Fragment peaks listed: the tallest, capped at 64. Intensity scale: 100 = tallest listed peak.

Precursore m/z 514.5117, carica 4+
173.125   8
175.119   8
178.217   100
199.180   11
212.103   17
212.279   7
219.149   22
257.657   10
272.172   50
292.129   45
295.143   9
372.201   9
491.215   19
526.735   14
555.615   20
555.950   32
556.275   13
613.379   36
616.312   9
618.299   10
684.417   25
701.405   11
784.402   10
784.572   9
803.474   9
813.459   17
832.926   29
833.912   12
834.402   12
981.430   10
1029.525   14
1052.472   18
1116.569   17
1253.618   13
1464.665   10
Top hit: SGFVPNTVHSSEEAVK(+114.04)PR [secure, 99%]
Mods: a diglycine remnant of ubiquitin on K16
Calculated monoisotopic mass: 2054.0181 Da
Precursor error: -0.2 ppm
Matched intensity: 51%
Cleavages seen: 12 of 17
Protein's organism: Homo sapiens
Neutral mass: 2054.018 Da
Peak assignments: 272.172 -> y2; 292.129 -> b3; 613.379 -> y4; 555.950 -> y14+++ isotope; 832.926 -> y14++; 684.417 -> y5; 555.615 -> y14+++; 212.103 -> internal PN; 1116.569 -> y9; 813.459 -> y6; 1029.525 -> y8; 1253.618 -> y10; 784.402 -> y13++; 257.657 -> y3++; 175.119 -> y1

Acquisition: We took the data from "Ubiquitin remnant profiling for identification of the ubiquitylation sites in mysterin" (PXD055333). The specimen is from Homo sapiens. Recorded for this sample: strain: HEK293T; material: cells; genotype: mysterin RING finger and RZ finger mutant (H4014N/H4509A) overexpression; extract: K-ε-GG ubiquitin remnant peptide enrichment. The digesting enzyme was trypsin. Measured on Orbitrap Fusion Lumos (HCD).